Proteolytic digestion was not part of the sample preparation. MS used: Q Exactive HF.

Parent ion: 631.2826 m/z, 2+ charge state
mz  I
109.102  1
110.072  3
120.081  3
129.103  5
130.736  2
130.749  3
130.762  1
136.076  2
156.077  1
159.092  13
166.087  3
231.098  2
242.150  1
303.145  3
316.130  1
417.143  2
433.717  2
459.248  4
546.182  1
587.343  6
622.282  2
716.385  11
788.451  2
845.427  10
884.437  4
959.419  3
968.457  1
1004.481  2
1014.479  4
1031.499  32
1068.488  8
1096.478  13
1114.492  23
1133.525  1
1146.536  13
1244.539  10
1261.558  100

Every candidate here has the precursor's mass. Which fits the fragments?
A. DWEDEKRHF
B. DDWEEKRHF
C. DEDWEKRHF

DDWEEKRHF, option B. Ion matches (b and y): 9 for A, 12 for B and 9 for C.

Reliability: 0.99
What each peak is: 1261.558: parent | 1031.499: y(7) | 159.092: Imm-W | 1096.478: b(8) | 1146.536: y(8) | 716.385: y(5) | 845.427: y(6) | 1068.488: a(8) | 587.343: y(4) | 1014.479: y(7)-NH3 | 459.248: y(3) | 959.419: b(7) | 120.081: Imm-F | 303.145: y(2) | 110.072: Imm-H | 166.087: y(1) | 622.282: parent-H2O²⁺ | 417.143: b(3) | 546.182: b(4) | 316.130: internal WE